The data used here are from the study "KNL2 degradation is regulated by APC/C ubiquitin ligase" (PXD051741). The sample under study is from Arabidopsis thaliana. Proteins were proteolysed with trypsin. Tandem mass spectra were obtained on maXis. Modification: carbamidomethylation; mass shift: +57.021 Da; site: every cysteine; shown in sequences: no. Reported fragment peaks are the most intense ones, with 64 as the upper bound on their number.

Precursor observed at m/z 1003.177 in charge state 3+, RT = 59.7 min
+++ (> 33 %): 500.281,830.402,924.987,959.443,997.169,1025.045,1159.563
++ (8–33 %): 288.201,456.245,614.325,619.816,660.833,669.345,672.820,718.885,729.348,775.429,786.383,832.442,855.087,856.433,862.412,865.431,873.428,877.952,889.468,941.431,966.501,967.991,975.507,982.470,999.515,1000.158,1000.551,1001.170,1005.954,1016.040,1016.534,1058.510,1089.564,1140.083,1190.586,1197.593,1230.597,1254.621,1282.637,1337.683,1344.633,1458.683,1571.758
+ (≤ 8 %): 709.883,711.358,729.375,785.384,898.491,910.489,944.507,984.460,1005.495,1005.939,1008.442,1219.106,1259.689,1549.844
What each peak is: 288.20 (y2+ +LR), 500.28 (y4+ +PD), 614.33 (y5+ +N), 729.35 (y6+ +D), 830.40 (y7+ +T), 959.44 (y8+ +E), 1058.51 (y9+ +V), 1159.56 (y10+ +T), 1230.60 (y11+ +A), 1344.63 (y12+ +N), 672.82 (y12++), 1458.68 (y13+ +N), 1571.76 (y14+ +L), 786.38 (y14++), 456.25 (b4+), 619.82 (b11++), 1337.68 (b12+ +V), 669.35 (b12++), 718.89 (b13++ +V), 1549.84 (b14+ +L), 775.43 (b14++), 832.44 (b15++ +N), 889.47 (b16++ +N), 924.99 (b17++ +A), 975.51 (b18++ +T), 1025.05 (b19++ +V), 1089.56 (b20++ +E), 1140.08 (b21++ +T), 1197.59 (b22++ +D), 1254.62 (b23++ +N), 941.43 (y8-H2O+), 1190.59 (y21-H2O++), 660.83 (b12-NH3++), 709.88 (b13-H2O++), 966.50 (b18-H2O++), 1016.04 (b19-H2O++), 1016.53 (b19-NH3++), 997.17 (parent-H2O+++)
Candidates, best first: {"KPTEGPQQMIQVVLNNATVETDNPDLR": "98%"}
Modifications: none
Molecular formula: C127H211N37O45S
Theoretical neutral mass: 3006.5080 Da
Cleavages seen: 15 of 26
Observed mass: 3006.509 Da
Order taken from the database: K1-E4, G5-Q11, P24-D25, L26-R27